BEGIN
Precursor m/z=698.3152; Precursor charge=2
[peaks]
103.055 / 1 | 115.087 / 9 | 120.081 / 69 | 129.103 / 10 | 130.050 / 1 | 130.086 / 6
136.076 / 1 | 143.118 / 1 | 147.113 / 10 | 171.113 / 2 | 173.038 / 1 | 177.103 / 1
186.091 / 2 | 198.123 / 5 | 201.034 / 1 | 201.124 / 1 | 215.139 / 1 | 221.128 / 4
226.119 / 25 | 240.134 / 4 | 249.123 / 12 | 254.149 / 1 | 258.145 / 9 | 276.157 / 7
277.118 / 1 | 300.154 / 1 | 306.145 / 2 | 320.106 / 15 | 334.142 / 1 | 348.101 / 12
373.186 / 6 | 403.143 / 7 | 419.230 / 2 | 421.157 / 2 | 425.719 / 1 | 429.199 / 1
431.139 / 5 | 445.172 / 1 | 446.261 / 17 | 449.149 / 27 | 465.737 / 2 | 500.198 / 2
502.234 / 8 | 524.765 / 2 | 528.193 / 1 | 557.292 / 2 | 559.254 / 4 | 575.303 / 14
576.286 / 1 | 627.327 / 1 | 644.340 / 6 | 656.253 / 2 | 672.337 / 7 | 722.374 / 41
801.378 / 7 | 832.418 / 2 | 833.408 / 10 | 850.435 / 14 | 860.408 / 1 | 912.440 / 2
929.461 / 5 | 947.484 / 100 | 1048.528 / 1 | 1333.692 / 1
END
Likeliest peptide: C[+39.9949]GFTPQFEGLEK
Confidence in the match: leaning, 75%
Alternative assignments: none found
Annotation: 147.113 (y1), 276.157 (y2), 446.261 (y4), 575.303 (y5), 722.374 (y6), 850.435 (y7), 425.719 (y7++), 947.484 (y8), 1048.528 (y9), 524.765 (y9++), 201.034 (b2), 348.101 (b3), 449.149 (b4), 129.103 (y1-H2O), 130.086 (y1-NH3), 258.145 (y2-H2O), 557.292 (y5-H2O), 832.418 (y7-H2O), 833.408 (y7-NH3), 465.737 (y8-NH3++), 431.139 (b4-H2O), 528.193 (b5-H2O), 656.253 (b6-H2O), 173.038 (a2), 320.106 (a3), 421.157 (a4), 143.118 (int. GL-CO), 171.113 (int. GL), 198.123 (int. PQ-CO), 221.128 (int. FT-CO), 226.119 (int. PQ), 249.123 (int. FT), 277.118 (int. FE), 300.154 (int. EGL), 306.145 (int. GFT), 334.142 (int. FEG), 373.186 (int. PQF), 429.199 (int. EGLE), 502.234 (int. PQFE), 559.254 (int. PQFEG), 672.337 (int. PQFEGL), 120.081 (immonium F)

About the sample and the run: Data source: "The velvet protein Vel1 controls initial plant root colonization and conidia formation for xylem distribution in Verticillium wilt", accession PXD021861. Species of origin: Verticillium dahliae JR2. The sample: strain: JR2; material: mycelium; medium: potato dextrose medium; time: 72 h growth; extract: GFP-Trap affinity pull-down. Peptides were produced with trypsin as the protease. Data acquired on Q Exactive HF. Processing: isotope clusters collapsed and converted to charge 1; other peaks left as measured.